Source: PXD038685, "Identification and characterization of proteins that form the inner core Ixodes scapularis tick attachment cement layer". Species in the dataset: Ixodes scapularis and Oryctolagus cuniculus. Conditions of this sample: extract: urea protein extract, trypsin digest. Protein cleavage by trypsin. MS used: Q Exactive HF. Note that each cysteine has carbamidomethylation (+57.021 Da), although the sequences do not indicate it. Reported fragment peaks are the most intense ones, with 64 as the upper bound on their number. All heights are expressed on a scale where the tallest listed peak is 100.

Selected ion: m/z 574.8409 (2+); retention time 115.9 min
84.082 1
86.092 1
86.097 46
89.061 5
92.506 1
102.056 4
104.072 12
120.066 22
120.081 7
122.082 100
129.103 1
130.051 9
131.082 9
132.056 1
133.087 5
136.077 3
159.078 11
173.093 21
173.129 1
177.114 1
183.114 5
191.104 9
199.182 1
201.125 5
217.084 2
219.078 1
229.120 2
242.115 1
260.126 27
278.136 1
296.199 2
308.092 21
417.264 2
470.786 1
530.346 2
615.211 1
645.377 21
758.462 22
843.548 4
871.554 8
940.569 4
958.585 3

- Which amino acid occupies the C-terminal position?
  Threonine [T].

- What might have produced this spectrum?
  RLFLDLLSAT 0.99

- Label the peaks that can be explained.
  86.097 [immonium L/I], 260.126 [y3-H2O], 758.462 [b6], 120.066 [y1], 173.093 [y2-H2O], 645.377 [b5], 159.078 [internal-SA], 191.104 [y2], 131.082 [internal-SA-CO], 871.554 [b7], 120.081 [immonium F], 183.114 [internal-LS-H2O], 201.125 [internal-LS], 102.056 [y1-H2O], 843.548 [a7], 940.569 [b8-H2O], 958.585 [b8], 530.346 [b4], 417.264 [b3], 229.120 [internal-LD], 278.136 [y3], 173.129 [internal-LS-CO], 470.786 [b8-H2O²⁺]

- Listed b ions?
  b3, b4, b5, b6, b7 and b8.

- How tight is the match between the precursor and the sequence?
  The calculated value is m/z 574.8373, and the resulting error is +6.2 ppm.

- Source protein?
  Hemelipoglycoprotein, putative (IscW_ISCW014675, B7QIL0, Ixodes scapularis), residues 368 to 377 (not unique: other genes encoding it, 1).